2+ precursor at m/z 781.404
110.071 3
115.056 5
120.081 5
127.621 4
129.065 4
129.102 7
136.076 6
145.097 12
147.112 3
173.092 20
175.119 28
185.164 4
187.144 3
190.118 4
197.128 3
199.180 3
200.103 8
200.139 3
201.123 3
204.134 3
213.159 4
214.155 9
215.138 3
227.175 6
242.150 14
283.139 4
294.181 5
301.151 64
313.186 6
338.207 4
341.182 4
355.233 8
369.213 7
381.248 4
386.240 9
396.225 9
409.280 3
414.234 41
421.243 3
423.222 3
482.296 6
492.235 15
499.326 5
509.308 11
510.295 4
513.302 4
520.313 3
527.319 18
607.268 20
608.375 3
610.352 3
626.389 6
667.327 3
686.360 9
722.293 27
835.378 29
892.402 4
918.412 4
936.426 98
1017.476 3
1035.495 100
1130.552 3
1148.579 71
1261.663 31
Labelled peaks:
145.097,a2
173.092,b2
175.119,y1
185.164,internal LV-CO
187.144,internal TL-CO
197.128,internal TL-H2O
199.180,internal LL-CO
200.103,internal AQ
201.123,internal VT
213.159,internal LV
214.155,internal QL-CO
215.138,internal TL
227.175,internal LL
242.150,internal QL
283.139,b3-H2O
301.151,b3
313.186,internal AQL
355.233,internal QLL
386.240,a4
396.225,b4-H2O
414.234,b4
499.326,a5
509.308,b5-H2O
510.295,b5-NH3
527.319,b5
607.268,y5
608.375,b6-H2O
626.389,b6
686.360,y12-H2O 2+
722.293,y6
835.378,y7
918.412,y8-H2O
936.426,y8
1017.476,y9-H2O
1035.495,y9
1148.579,y10
1261.663,y11
Call: TAQLLVTLDDTTDR (0.99)
Modified residues: none
Elemental formula: C65H112N18O26
Cleavages seen: 9 of 13
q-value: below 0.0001
Taxon: Paracoccus denitrificans
Order not shown by the fragments: T1-A2, D10-D13

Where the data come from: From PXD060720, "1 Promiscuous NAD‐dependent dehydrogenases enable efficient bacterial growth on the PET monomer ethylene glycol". Species: Paracoccus denitrificans SD1. Experimental condition: material: cells. Protease for the digest: trypsin. Spectra were acquired by HCD fragmentation; the instrument was Orbitrap Exploris 480.